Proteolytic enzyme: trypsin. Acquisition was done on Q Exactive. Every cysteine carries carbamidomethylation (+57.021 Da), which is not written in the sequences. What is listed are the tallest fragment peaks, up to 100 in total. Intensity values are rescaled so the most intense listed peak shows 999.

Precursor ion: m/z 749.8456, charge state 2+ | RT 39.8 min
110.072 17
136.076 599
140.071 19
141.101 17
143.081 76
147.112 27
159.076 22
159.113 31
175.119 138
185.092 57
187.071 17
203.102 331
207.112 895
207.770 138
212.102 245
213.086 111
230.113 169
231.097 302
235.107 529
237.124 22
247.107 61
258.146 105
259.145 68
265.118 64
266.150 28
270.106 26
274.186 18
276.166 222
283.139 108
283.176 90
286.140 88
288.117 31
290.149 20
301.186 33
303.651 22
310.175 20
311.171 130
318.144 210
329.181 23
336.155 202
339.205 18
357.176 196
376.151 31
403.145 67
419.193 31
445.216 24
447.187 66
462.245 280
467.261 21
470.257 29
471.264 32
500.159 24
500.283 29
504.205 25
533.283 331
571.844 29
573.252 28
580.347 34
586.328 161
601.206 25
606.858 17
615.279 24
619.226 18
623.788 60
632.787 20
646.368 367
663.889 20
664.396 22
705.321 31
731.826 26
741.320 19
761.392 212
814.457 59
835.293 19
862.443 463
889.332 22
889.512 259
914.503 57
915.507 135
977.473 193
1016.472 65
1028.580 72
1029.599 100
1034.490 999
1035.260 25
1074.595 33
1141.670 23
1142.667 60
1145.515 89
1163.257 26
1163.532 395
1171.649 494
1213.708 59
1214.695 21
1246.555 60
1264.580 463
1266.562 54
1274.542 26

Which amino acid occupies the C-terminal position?
R, arginine.

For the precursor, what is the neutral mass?
In daltons, 1497.677, from (m/z − 1.00728) × 2.

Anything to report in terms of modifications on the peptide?
No, there is none to report.

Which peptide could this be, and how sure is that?
AYTEGDTDLAWTR
Confidence in the match: 99%

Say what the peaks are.
136.076 = imm(Y) | 159.076 = internal EG-CO | 175.119 = y1 | 187.071 = internal EG | 203.102 = internal TE-CO | 207.112 = a2 | 213.086 = internal TE-H2O | 231.097 = internal TE | 235.107 = b2 | 237.124 = internal YT-CO | 247.107 = internal YT-H2O | 265.118 = internal YT | 270.106 = internal TEG-H2O | 276.166 = y2 | 288.117 = internal TEG | 318.144 = b3-H2O | 336.155 = b3 | 403.145 = internal TEGD | 445.216 = y3-NH3 | 447.187 = b4-H2O | 462.245 = y3 | 504.205 = b5-H2O | 533.283 = y4 | 623.788 = y11-H2O^2 | 632.787 = y11^2 | 646.368 = y5 | 705.321 = y12-H2O^2 | 761.392 = y6 | 862.443 = y7 | 977.473 = y8 | 1016.472 = y9-H2O | 1034.490 = y9 | 1145.515 = y10-H2O | 1163.532 = y10 | 1264.580 = y11
Probably co-isolated: AASVPGQPQLQLYK (2+, m/z 750.42): 143.081 = b2 | 147.112 = y1 | 230.113 = b3 | 310.175 = y2 | 329.181 = b4 | 889.512 = y7 | 1074.595 = y9 | 1171.649 = y10